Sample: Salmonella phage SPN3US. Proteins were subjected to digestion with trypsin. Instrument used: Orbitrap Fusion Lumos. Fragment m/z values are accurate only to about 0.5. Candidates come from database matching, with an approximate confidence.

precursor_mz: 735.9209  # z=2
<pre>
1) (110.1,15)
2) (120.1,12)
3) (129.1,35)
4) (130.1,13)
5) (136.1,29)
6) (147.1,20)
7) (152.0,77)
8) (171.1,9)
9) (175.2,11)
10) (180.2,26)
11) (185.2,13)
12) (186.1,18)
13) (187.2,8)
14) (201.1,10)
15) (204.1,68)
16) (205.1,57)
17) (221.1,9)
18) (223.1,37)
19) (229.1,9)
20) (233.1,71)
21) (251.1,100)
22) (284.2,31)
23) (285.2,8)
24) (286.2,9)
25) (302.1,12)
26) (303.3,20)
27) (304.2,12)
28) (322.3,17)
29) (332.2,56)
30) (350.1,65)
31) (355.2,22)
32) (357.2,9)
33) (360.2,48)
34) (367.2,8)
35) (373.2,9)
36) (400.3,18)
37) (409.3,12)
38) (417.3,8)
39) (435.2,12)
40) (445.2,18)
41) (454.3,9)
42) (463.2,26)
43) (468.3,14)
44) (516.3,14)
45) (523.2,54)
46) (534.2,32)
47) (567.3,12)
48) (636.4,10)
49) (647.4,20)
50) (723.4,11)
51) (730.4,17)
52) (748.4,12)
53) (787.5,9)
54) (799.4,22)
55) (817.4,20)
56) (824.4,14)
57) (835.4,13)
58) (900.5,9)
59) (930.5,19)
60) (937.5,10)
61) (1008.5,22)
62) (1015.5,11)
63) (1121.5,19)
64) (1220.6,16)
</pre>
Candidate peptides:
- (ac)-HAVIALTSIYGVGK | 80%
Annotated peaks: 110.1 = imm. H; 129.1 = y1-H2O; 136.1 = imm. Y; 147.1 = y1; 152.0 = a1; 186.1 = y2-H2O; 204.1 = y2; 223.1 = a2; 233.1 = b2-H2O; 251.1 = b2; 286.2 = y3-NH3; 303.3 = y3; 322.3 = a3; 332.2 = b3-H2O; 350.1 = b3; 360.2 = y4; 435.2 = a4; 445.2 = b4-H2O; 463.2 = b4; 516.3 = b5-H2O; 523.2 = y5; 534.2 = b5; 636.4 = y6; 647.4 = b6; 723.4 = y7; 730.4 = b7-H2O; 748.4 = b7; 817.4 = b8-H2O; 824.4 = y8; 835.4 = b8; 930.5 = b9-H2O; 937.5 = y9; 1008.5 = y10; 1121.5 = y11; 1220.6 = y12